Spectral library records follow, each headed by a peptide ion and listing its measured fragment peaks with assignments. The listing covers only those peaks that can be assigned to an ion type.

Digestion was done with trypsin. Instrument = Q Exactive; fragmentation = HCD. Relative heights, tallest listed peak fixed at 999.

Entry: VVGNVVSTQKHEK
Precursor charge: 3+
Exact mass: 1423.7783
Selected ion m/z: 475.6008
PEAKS
171.149 : 999 = a2
271.140 : 632 = internal VGN
857.446 : 444 = y7
129.103 : 375 = y1-H2O
956.515 : 362 = y8
413.215 : 262 = y3
199.145 : 194 = b2
147.113 : 190 = y1
130.087 : 161 = y1-NH3
770.411 : 107 = y6
370.210 : 106 = b4
663.363 : 102 = y12++
342.214 : 99 = a4
258.145 : 94 = y2-H2O
613.829 : 83 = y11++
END
Confidence: 0.99

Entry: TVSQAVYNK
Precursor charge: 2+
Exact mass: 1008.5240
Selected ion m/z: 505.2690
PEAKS
173.129 : 999 = a2
261.159 : 571 = y2
129.103 : 502 = y1-H2O
147.113 : 310 = y1
287.135 : 206 = internal SQA
424.219 : 200 = y3
809.417 : 172 = y7
130.086 : 170 = y1-NH3
201.124 : 162 = b2
216.098 : 157 = internal SQ
136.076 : 107 = imm(Y)
594.324 : 84 = y5
386.203 : 74 = internal VSQA
523.285 : 53 = y4
244.129 : 45 = y2-NH3
278.115 : 41 = internal YN
407.194 : 39 = y3-NH3
171.113 : 26 = internal AV
END
Confidence: 0.99

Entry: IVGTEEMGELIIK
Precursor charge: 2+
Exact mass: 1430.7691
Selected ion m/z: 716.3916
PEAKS
185.165 : 999 = a2
1219.625 : 467 = y11
129.102 : 437 = y1-H2O
147.113 : 270 = y1
213.160 : 240 = b2
130.086 : 236 = y1-NH3
260.197 : 205 = y2
672.427 : 205 = y6
486.370 : 144 = y4
932.505 : 110 = y8
373.280 : 107 = y3
803.465 : 88 = y7
END
Confidence: 0.99